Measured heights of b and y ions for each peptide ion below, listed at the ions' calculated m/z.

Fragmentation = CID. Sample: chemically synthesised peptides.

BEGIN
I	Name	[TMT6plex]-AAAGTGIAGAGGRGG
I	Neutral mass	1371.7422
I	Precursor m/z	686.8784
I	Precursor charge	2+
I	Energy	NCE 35
moz=1072.5494, I=100, ann=y14
moz=620.8516, I=88, ann=b13^2
moz=930.4752, I=85, ann=y12
moz=1001.5123, I=81, ann=y13
moz=658.3721, I=63, ann=b6
moz=771.4562, I=61, ann=b7
moz=842.4933, I=59, ann=b8
moz=372.2444, I=49, ann=b2
moz=772.4060, I=46, ann=y10
moz=301.2073, I=43, ann=b1
moz=443.2816, I=40, ann=b3
moz=970.5519, I=35, ann=b10
moz=602.3005, I=33, ann=y8
moz=899.5148, I=30, ann=b9
moz=531.2634, I=24, ann=y7
moz=601.3507, I=24, ann=b5
moz=873.4537, I=23, ann=y11
moz=500.3030, I=17, ann=b4
moz=715.3846, I=12, ann=y9
moz=1027.5734, I=11, ann=b11
moz=649.3624, I=10, ann=b14^2
moz=1084.5948, I=9, ann=b12
moz=403.2048, I=8, ann=y5
moz=474.2419, I=7, ann=y6
moz=346.1833, I=2, ann=y4
moz=501.2598, I=1, ann=y13^2
moz=536.7783, I=1, ann=y14^2
END

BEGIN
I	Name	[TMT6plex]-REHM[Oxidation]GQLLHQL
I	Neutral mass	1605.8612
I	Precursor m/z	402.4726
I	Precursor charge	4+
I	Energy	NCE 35
moz=492.7478, I=100, ann=b6^2
moz=328.8343, I=59, ann=b6^3
moz=510.3035, I=31, ann=y4
moz=386.2713, I=26, ann=b1
moz=364.8588, I=21, ann=y9^3
moz=549.2898, I=21, ann=b7^2
moz=623.3875, I=21, ann=y5
moz=449.9099, I=19, ann=b9^3
moz=326.6901, I=16, ann=b3^2
moz=366.5290, I=16, ann=b7^3
moz=312.1974, I=9, ann=y5^2
moz=397.2194, I=9, ann=y3
moz=428.7185, I=9, ann=b5^2
moz=605.8318, I=8, ann=b8^2
moz=286.1481, I=6, ann=b5^3
moz=478.2551, I=6, ann=y8^2
moz=260.1605, I=5, ann=y2
moz=267.1409, I=5, ann=b4^3
moz=376.2267, I=4, ann=y6^2
moz=674.3613, I=4, ann=b9^2
moz=132.1019, I=2, ann=y1
moz=255.6554, I=2, ann=y4^2
moz=515.3139, I=1, ann=b2
END

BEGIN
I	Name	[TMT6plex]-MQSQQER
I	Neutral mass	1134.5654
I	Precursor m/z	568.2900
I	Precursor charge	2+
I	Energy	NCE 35
moz=961.4611, I=100, ann=b6
moz=489.2693, I=76, ann=b2
moz=704.3599, I=46, ann=b4
moz=775.3693, I=42, ann=y6
moz=832.4185, I=38, ann=b5
moz=361.2107, I=29, ann=b1
moz=175.1190, I=23, ann=y1
moz=576.3013, I=20, ann=b3
moz=647.3107, I=20, ann=y5
moz=432.2201, I=11, ann=y3
moz=304.1616, I=5, ann=y2
moz=388.1883, I=4, ann=y6^2
moz=324.1590, I=2, ann=y5^2
END

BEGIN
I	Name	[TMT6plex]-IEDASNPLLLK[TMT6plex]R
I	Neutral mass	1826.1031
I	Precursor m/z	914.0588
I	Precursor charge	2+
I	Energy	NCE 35
moz=1240.7938, I=100, ann=y9
moz=587.3238, I=99, ann=b3
moz=620.9006, I=65, ann=y9^2
moz=968.6818, I=49, ann=y6
moz=859.4359, I=40, ann=b6
moz=827.0030, I=26, ann=b11^2
moz=472.2969, I=25, ann=b2
moz=1484.8634, I=21, ann=y11
moz=1355.8208, I=19, ann=y10
moz=1169.7567, I=17, ann=y8
moz=1652.9988, I=15, ann=b11
moz=1182.6567, I=14, ann=b9
moz=343.2543, I=13, ann=b1
moz=645.4609, I=13, ann=y3
moz=658.3609, I=13, ann=b4
moz=678.4141, I=13, ann=y10^2
moz=1082.7247, I=13, ann=y7
moz=745.3929, I=12, ann=b5
moz=1069.5728, I=11, ann=b8
moz=758.5450, I=10, ann=y4
moz=1295.7408, I=9, ann=b10
moz=532.3768, I=7, ann=y2
moz=585.3820, I=6, ann=y8^2
moz=484.8445, I=4, ann=y6^2
moz=742.9354, I=4, ann=y11^2
moz=871.6290, I=4, ann=y5
moz=956.4886, I=4, ann=b7
moz=541.8660, I=2, ann=y7^2
END

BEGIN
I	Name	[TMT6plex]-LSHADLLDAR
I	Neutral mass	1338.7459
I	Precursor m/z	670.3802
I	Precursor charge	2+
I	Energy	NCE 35
moz=1094.6044, I=100, ann=b8
moz=246.1561, I=59, ann=y2
moz=753.4092, I=58, ann=b5
moz=587.3511, I=49, ann=y5
moz=997.5061, I=22, ann=y9
moz=638.3823, I=19, ann=b4
moz=343.2543, I=15, ann=b1
moz=547.8058, I=14, ann=b8^2
moz=377.2083, I=8, ann=b5^2
moz=866.4933, I=7, ann=b6
moz=567.3452, I=6, ann=b3
moz=910.4741, I=6, ann=y8
moz=979.5774, I=6, ann=b7
moz=430.2863, I=5, ann=b2
moz=773.4152, I=5, ann=y7
moz=1165.6415, I=5, ann=b9
moz=583.3243, I=4, ann=b9^2
moz=702.3781, I=4, ann=y6
moz=433.7503, I=3, ann=b6^2
moz=361.1830, I=2, ann=y3
moz=387.2112, I=2, ann=y7^2
moz=490.2923, I=2, ann=b7^2
moz=499.2567, I=1, ann=y9^2
END